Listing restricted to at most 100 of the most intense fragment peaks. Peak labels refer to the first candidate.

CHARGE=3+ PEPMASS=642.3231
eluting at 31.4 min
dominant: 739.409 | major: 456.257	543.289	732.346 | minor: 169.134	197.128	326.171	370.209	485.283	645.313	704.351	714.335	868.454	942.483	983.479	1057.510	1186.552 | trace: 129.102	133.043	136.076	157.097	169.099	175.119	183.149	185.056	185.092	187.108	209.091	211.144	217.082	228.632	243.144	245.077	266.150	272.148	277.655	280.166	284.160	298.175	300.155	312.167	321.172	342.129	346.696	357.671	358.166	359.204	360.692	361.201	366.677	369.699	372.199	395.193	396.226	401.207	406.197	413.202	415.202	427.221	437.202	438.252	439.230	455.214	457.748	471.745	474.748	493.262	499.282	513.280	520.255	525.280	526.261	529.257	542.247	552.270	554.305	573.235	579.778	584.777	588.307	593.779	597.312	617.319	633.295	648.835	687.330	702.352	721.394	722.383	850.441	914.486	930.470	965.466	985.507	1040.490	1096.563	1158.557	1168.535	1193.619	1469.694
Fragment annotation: {"C(cam) immonium": 133.043, "int SP-CO": 157.097, "int VS-H2O": 169.099, "int PV-CO": 169.134, "y1": 175.119, "int PL-CO": 183.149, "int SP": 185.092, "int VS": 187.108, "int PV": 197.128, "int PL": 211.144, "int DE-CO": 217.082, "y4++": 228.632, "b5++": 243.144, "int DE": 245.077, "int PVS-H2O": 266.150, "y5++": 272.148, "int SPL-H2O": 280.166, "int PVS": 284.160, "int SPL": 298.175, "int PLD": 326.171, "int DEP": 342.129, "b7-H2O++": 357.671, "b7-NH3++": 358.166, "y3": 359.204, "y7-H2O++": 361.201, "b7++": 366.677, "y7++": 370.209, "b4": 372.199, "b8-H2O++": 406.197, "int SPLD": 413.202, "b8++": 415.202, "y4-NH3": 439.230, "int PLDE": 455.214, "y4": 456.257, "b9++": 471.745, "b5": 485.283, "b10-H2O++": 520.255, "y5-H2O": 525.280, "y5-NH3": 526.261, "b10++": 529.257, "y5": 543.289, "int PLDEP": 552.270, "b11-H2O++": 584.777, "y11-H2O++": 588.307, "b11++": 593.779, "y11++": 597.312, "a6": 617.319, "b12-H2O++": 633.295, "b6": 645.313, "a7": 704.351, "b7-H2O": 714.335, "y7-H2O": 721.394, "y7-NH3": 722.383, "b7": 732.346, "y7": 739.409, "y8-H2O": 850.441, "y8": 868.454, "a9": 914.486, "b9": 942.483, "y9-H2O": 965.466, "y9": 983.479, "b10-NH3": 1040.490, "b10": 1057.510, "y10": 1096.563, "a11": 1158.557, "b11-H2O": 1168.535, "b11": 1186.552, "y11": 1193.619, "b14": 1469.694}
Likeliest peptide: RAGSLC(cam)SPLDEPVSPPSR
Estimated confidence: 0.99
Competing matches: none
Modified residues: carbamidomethylation on C6
Monoisotopic mass: 1923.9473 Da
Mass error: +0.1 ppm
Intensity explained: 90%
Backbone bonds with an ion: 12 of 17
Order taken from the database: R1-S4, P12-V13, P16-S17

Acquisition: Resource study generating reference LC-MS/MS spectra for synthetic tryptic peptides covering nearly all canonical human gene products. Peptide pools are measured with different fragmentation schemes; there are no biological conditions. The sample: run type: standard. Peptide fragmentation: HCD. Source: synthetic peptides.